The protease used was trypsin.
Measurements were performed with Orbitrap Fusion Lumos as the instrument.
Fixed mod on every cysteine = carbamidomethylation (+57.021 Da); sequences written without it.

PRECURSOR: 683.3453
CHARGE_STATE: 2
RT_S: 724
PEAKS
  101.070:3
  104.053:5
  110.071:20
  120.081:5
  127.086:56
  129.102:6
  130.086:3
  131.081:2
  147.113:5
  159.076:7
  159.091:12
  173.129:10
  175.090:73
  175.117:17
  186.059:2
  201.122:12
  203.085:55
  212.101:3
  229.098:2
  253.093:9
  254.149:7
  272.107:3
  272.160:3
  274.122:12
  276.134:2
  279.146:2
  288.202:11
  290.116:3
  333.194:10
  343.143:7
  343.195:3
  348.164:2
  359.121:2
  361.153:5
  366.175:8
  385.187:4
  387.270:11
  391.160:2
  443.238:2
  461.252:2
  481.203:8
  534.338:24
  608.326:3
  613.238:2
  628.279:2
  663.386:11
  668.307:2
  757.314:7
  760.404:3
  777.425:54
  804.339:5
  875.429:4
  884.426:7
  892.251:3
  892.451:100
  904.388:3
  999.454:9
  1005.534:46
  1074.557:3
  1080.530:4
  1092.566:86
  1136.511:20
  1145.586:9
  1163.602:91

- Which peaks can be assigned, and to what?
  175.117 y1 | 288.202 y2 | 387.270 y3 | 534.338 y4 | 663.386 y5 | 777.425 y6 | 892.451 y7 | 1005.534 y8 | 1092.566 y9 | 1163.602 y10 | 203.085 b2 | 274.122 b3 | 361.153 b4 | 760.404 y6-17 | 875.429 y7-17 | 1074.557 y9-18 | 1145.586 y10-18 | 343.143 b4-18 | 175.090 a2 | 131.081 internal-AS-28 | 159.076 internal-AS | 173.129 internal-SL-28 | 201.122 internal-SL | 254.149 internal-ASL-18 | 272.107 internal-MAS-18 | 272.160 internal-ASL | 290.116 internal-MAS | 359.121 internal-DNE | 391.160 internal-NEF | 104.053 imm M | 120.081 imm F

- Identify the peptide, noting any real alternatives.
  AMASLDNEFVLR (0.99)
Probable co-eluting peptide: DIHDFEFQWK, 2+, precursor 682.82. Ions: 147.113 y1 | 333.194 y2 | 366.175 b3 | 461.252 y3 | 481.203 b4 | 757.314 b6 | 884.426 y6 | 904.388 b7 | 999.454 y7 | 1136.511 y8